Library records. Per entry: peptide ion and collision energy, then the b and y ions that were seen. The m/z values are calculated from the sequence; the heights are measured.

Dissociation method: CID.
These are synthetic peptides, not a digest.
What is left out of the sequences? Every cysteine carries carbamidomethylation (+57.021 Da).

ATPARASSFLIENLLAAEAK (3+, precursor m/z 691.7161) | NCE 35
#1 218.150:98 = y2
#2 245.137:20 = y5²⁺
#3 341.182:39 = b4
#4 347.193:196 = y3
#5 358.221:20 = y7²⁺
#6 415.243:39 = y8²⁺
#7 418.230:314 = y4
#8 445.230:39 = b9²⁺
#9 479.764:20 = y9²⁺
#10 489.267:608 = y5
#11 497.283:59 = b5
#12 501.772:235 = b10²⁺
#13 536.306:157 = y10²⁺
#14 558.314:333 = b11²⁺
#15 568.320:98 = b6
#16 592.848:137 = y11²⁺
#17 602.351:1000 = y6
#18 622.835:333 = b12²⁺
#19 655.352:235 = b7
#20 666.382:274 = y12²⁺
#21 679.857:373 = b13²⁺
#22 709.898:20 = y13²⁺
#23 715.435:216 = y7
#24 736.399:941 = b14²⁺
#25 742.384:78 = b8
#26 753.414:20 = y14²⁺
#27 788.933:20 = y15²⁺
#28 792.941:471 = b15²⁺
#29 828.459:549 = b16²⁺
#30 829.478:471 = y8
#31 863.978:745 = b17²⁺
#32 866.983:59 = y16²⁺
#33 889.453:98 = b9
#34 902.502:78 = y17²⁺
#35 928.499:510 = b18²⁺
#36 951.028:392 = y18²⁺
#37 958.520:314 = y9
#38 964.018:177 = b19²⁺
#39 1001.552:20 = y19²⁺
#40 1002.537:196 = b10
#41 1071.604:177 = y10
#42 1115.621:78 = b11

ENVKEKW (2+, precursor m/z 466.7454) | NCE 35
#1 205.097:875 = y1
#2 244.093:125 = b2
#3 333.192:500 = y2
#4 402.224:375 = y6²⁺
#5 590.330:375 = y4
#6 600.299:250 = b5
#7 689.398:250 = y5
#8 728.394:1000 = b6

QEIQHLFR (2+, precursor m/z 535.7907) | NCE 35
#1 175.119:212 = y1
#2 258.108:232 = b2
#3 286.669:61 = y4²⁺
#4 318.659:71 = b5²⁺
#5 322.187:667 = y2
#6 350.698:121 = y5²⁺
#7 371.193:293 = b3
#8 407.240:333 = y6²⁺
#9 435.271:495 = y3
#10 448.735:20 = b7²⁺
#11 471.761:414 = y7²⁺
#12 499.251:151 = b4
#13 572.330:1000 = y4
#14 636.310:101 = b5
#15 700.389:697 = y5
#16 749.394:242 = b6
#17 813.473:858 = y6
#18 896.462:182 = b7
#19 942.516:30 = y7

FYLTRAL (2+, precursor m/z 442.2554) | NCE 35
#1 311.139:440 = b2
#2 359.240:40 = y3
#3 368.721:20 = y6²⁺
#4 376.708:40 = b6²⁺
#5 424.223:150 = b3
#6 460.288:240 = y4
#7 525.271:10 = b4
#8 573.372:1000 = y5
#9 681.372:20 = b5
#10 736.435:40 = y6
#11 752.409:50 = b6

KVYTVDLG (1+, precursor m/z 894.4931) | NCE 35
#1 391.234:40 = b3
#2 492.282:40 = b4
#3 504.266:30 = y5
#4 591.350:390 = b5
#5 667.330:70 = y6
#6 706.377:570 = b6
#7 819.461:1000 = b7

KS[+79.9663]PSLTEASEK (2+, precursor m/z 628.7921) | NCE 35
#1 276.155:30 = y2
#2 296.101:230 = b2
#3 297.138:20 = b5²⁺
#4 363.187:50 = y3
#5 434.225:180 = y4
#6 481.245:50 = y9²⁺
#7 491.218:20 = b9²⁺
#8 555.739:20 = b10²⁺
#9 563.267:70 = y5
#10 564.745:100 = y10²⁺
#11 593.269:40 = b5
#12 664.315:190 = y6
#13 694.317:20 = b6
#14 777.399:40 = y7
#15 823.360:40 = b7
#16 864.431:20 = y8
#17 894.397:40 = b8
#18 961.484:1000 = y9
#19 981.429:10 = b9
#20 1110.471:60 = b10
#21 1128.482:110 = y10

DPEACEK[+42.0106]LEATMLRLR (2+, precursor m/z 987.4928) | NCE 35
#1 816.932:60 = y13²⁺
#2 860.513:20 = y7
#3 881.453:20 = y14²⁺
#4 929.979:1000 = y15²⁺

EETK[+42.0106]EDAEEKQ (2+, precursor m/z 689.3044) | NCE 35
#1 259.092:240 = b2
#2 275.171:550 = y2
#3 302.650:170 = y5²⁺
#4 360.140:60 = b3
#5 387.661:550 = b6²⁺
#6 404.214:1000 = y3
#7 423.180:70 = b7²⁺
#8 487.701:60 = b8²⁺
#9 530.246:140 = b4
#10 533.257:800 = y4
#11 552.222:210 = b9²⁺
#12 560.262:480 = y9²⁺
#13 604.294:680 = y5
#14 659.288:230 = b5
#15 719.321:680 = y6
#16 774.315:50 = b6
#17 845.352:180 = b7
#18 848.363:900 = y7
#19 974.395:480 = b8
#20 1018.469:260 = y8
#21 1103.438:490 = b9
#22 1119.516:340 = y9
#23 1231.532:720 = b10
#24 1248.559:270 = y10

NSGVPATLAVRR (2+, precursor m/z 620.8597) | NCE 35
#1 175.119:40 = y1
#2 202.082:300 = b2
#3 259.104:560 = b3
#4 331.220:40 = y2
#5 358.172:180 = b4
#6 430.288:40 = y3
#7 442.277:1000 = y8²⁺
#8 491.811:120 = y9²⁺
#9 501.326:100 = y4
#10 520.322:280 = y10²⁺
#11 563.838:240 = y11²⁺
#12 614.410:60 = y5
#13 715.457:60 = y6
#14 786.494:40 = y7
#15 883.547:980 = y8
#16 1039.637:40 = y10
#17 1066.600:320 = b11

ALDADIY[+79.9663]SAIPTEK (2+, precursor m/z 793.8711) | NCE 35
#1 276.155:30 = y2
#2 300.155:30 = b3
#3 371.193:60 = b4
#4 373.208:60 = y7²⁺
#5 377.203:30 = y3
#6 474.256:1000 = y4
#7 486.219:100 = b5
#8 494.723:20 = y8²⁺
#9 551.265:40 = y9²⁺
#10 587.340:210 = y5
#11 599.304:220 = b6
#12 608.779:50 = y10²⁺
#13 644.297:90 = y11²⁺
#14 658.377:160 = y6
#15 701.811:180 = y12²⁺
#16 745.409:240 = y7
#17 758.353:190 = y13²⁺
#18 842.333:110 = b7
#19 929.365:170 = b8
#20 988.439:480 = y8
#21 1000.402:250 = b9
#22 1101.523:220 = y9
#23 1113.486:810 = b10
#24 1210.539:30 = b11
#25 1216.550:160 = y10
#26 1287.587:50 = y11
#27 1311.587:10 = b12
#28 1402.614:30 = y12
#29 1440.629:40 = b13

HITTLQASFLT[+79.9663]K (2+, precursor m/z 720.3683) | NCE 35
#1 251.150:530 = b2
#2 328.127:30 = y2
#3 352.198:40 = b3
#4 373.678:20 = y6²⁺
#5 441.211:40 = y3
#6 453.246:30 = b4
#7 494.249:10 = y8²⁺
#8 500.267:30 = b9²⁺
#9 556.809:20 = b10²⁺
#10 566.330:110 = b5
#11 588.279:90 = y4
#12 595.297:20 = y10²⁺
#13 647.316:10 = b11²⁺
#14 651.839:60 = y11²⁺
#15 675.311:150 = y5
#16 694.388:160 = b6
#17 746.348:130 = y6
#18 765.425:130 = b7
#19 852.457:60 = b8
#20 874.407:30 = y7
#21 987.491:60 = y8
#22 999.526:70 = b9
#23 1088.539:130 = y9
#24 1112.610:120 = b10
#25 1189.586:1000 = y10
#26 1293.624:30 = b11
#27 1302.671:60 = y11

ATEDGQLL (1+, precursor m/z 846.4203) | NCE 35
#1 373.245:20 = y3
#2 417.162:50 = b4
#3 430.266:50 = y4
#4 474.183:10 = b5
#5 545.293:70 = y5
#6 602.242:370 = b6
#7 674.336:100 = y6
#8 715.326:1000 = b7
#9 775.383:20 = y7

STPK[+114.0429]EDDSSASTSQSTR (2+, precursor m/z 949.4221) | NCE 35
#1 363.199:10 = y3
#2 578.289:30 = y5
#3 679.337:30 = y6
#4 766.369:50 = y7
#5 837.406:50 = y8
#6 855.382:1000 = y15²⁺
#7 887.374:20 = b7
#8 924.438:30 = y9
#9 1011.470:60 = y10
#10 1061.438:10 = b9
#11 1126.497:40 = y11
#12 1132.475:30 = b10
#13 1219.507:10 = b11
#14 1241.524:50 = y12
#15 1320.555:10 = b12
#16 1370.567:40 = y13
#17 1535.646:10 = b14